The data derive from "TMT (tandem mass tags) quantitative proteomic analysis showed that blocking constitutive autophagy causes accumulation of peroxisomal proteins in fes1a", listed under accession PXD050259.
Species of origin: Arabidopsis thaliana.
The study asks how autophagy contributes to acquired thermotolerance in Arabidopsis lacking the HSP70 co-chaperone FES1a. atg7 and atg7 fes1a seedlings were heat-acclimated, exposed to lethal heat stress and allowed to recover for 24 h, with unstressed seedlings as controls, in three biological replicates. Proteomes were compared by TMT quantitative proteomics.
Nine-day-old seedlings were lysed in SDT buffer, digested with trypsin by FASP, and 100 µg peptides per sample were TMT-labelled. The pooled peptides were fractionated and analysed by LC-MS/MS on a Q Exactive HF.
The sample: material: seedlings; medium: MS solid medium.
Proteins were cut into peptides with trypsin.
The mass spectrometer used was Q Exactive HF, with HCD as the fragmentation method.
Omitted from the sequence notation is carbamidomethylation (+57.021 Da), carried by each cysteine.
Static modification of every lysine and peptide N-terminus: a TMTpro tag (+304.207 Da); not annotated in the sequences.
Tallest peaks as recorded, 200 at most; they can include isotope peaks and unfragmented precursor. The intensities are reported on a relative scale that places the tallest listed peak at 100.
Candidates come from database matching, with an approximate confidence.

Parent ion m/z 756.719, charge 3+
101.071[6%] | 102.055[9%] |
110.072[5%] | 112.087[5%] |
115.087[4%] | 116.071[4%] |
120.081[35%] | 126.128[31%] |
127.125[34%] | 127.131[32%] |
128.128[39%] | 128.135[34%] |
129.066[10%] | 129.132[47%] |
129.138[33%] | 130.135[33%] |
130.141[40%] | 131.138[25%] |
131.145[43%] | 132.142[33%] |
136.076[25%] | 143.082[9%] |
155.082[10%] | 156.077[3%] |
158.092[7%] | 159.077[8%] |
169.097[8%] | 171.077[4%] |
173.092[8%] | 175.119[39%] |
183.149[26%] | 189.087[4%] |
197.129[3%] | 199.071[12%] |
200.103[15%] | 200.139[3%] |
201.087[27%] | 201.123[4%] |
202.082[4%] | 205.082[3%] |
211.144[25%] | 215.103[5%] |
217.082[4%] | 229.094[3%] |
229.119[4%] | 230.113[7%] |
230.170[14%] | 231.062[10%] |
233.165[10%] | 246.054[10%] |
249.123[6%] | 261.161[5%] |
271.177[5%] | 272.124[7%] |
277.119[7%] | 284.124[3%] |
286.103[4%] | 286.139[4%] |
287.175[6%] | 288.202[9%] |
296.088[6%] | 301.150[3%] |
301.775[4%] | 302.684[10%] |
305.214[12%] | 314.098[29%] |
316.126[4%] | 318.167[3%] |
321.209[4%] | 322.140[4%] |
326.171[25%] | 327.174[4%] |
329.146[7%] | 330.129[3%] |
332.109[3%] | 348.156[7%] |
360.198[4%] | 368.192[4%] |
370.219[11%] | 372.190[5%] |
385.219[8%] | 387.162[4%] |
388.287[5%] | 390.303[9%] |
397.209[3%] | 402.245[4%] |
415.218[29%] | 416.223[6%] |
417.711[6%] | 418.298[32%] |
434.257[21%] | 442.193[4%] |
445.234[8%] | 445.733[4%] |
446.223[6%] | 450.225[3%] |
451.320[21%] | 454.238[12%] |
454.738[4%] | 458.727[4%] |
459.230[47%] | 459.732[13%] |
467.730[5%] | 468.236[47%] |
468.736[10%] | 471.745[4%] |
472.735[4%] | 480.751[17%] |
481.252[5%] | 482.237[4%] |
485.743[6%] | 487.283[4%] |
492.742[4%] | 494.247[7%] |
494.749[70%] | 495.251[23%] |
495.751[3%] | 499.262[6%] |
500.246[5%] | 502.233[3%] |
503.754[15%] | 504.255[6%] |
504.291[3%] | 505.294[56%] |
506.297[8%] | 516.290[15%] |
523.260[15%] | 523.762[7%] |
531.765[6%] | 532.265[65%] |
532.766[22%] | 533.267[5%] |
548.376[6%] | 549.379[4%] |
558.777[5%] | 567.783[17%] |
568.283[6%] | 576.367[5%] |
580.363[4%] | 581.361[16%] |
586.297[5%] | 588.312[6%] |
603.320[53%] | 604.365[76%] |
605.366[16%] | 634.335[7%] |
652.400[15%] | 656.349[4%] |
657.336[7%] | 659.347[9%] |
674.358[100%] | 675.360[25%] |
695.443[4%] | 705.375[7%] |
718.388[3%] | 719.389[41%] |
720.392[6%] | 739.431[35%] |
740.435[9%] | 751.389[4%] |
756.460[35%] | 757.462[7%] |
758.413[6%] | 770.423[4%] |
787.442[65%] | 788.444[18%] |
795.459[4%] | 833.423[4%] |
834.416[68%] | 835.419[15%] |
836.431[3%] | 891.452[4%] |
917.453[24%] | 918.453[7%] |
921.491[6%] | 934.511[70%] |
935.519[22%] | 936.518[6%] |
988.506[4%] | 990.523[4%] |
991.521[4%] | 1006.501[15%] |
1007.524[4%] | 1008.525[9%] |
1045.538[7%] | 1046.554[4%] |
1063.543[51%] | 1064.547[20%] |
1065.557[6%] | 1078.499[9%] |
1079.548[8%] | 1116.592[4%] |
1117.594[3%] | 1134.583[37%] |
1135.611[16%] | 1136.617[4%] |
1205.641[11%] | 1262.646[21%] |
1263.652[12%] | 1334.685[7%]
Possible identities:
1. EAVDDTAGAAEFIASNNLR (confidence 99%)
Mods: only the fixed ones | Theoretical neutral mass: 2267.1354 Da | Intensity explained: 60% | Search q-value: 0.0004 | Protein match: Arogenate dehydratase/prephenate dehydratase 6, chloroplastic (ADT6, Q9SGD6) | Residues: 238-256 | Taxon: Arabidopsis thaliana | Precursor neutral mass: 2267.135 Da | Order taken from the database: T6-A7, G8-A9
Ions assigned: 175.119 -> y1, 288.202 -> y2, 402.245 -> y3, 516.290 -> y4, 603.320 -> y5, 674.358 -> y6, 787.442 -> y7, 934.511 -> y8, 1063.543 -> y9, 1134.583 -> y10, 1262.646 -> y12, 434.257 -> b1, 505.294 -> b2, 604.365 -> b3, 719.389 -> b4, 834.416 -> b5, 1006.501 -> b7, 158.092 -> y1-NH3, 271.177 -> y2-NH3, 385.219 -> y3-NH3, 499.262 -> y4-NH3, 586.297 -> y5-NH3, 656.349 -> y6-H2O, 657.336 -> y6-NH3, 1045.538 -> y9-H2O, 487.283 -> b2-H2O, 917.453 -> b6-H2O, 576.367 -> a3, 101.071 -> int AG-CO, 115.087 -> int AA-CO, 129.066 -> int AG, 143.082 -> int AA, 155.082 -> int TA-H2O, 159.077 -> int AS, 173.092 -> int TA, 189.087 -> int DT-CO, 199.071 -> int DT-H2O, 200.103 -> int AGA, 201.087 -> int AE, 202.082 -> int SN, 215.103 -> int VD, 217.082 -> int DT, 229.094 -> int NN, 230.113 -> int TAG, 231.062 -> int DD, 233.165 -> int FI-CO, 249.123 -> int EF-CO, 261.161 -> int FI, 272.124 -> int AAE, 277.119 -> int EF, 286.139 -> int AVD, 301.150 -> int TAGA, 314.098 -> int DDT-H2O, 316.126 -> int SNN, 329.146 -> int GAAE, 330.129 -> int VDD, 332.109 -> int DDT, 348.156 -> int AEF, 387.162 -> int ASNN, 102.055 -> immonium E, 112.087 -> immonium R-NH3, 120.081 -> immonium F, 305.214 -> whole tag, 126.128 -> reporter, 127.125 -> reporter, 127.131 -> reporter, 128.128 -> reporter, 128.135 -> reporter, 129.132 -> reporter, 129.138 -> reporter, 130.135 -> reporter, 130.141 -> reporter, 131.138 -> reporter, 131.145 -> reporter, 132.142 -> reporter, 506.297 -> b2 isotope, 605.366 -> b3 isotope, 675.360 -> y6 isotope, 720.392 -> b4 isotope, 788.444 -> y7 isotope, 835.419 -> b5 isotope, 918.453 -> b6-H2O isotope, 935.519 -> y8 isotope, 936.518 -> y8 2nd isotope, 1064.547 -> y9 isotope, 1065.557 -> y9 2nd isotope, 1263.652 -> y12 isotope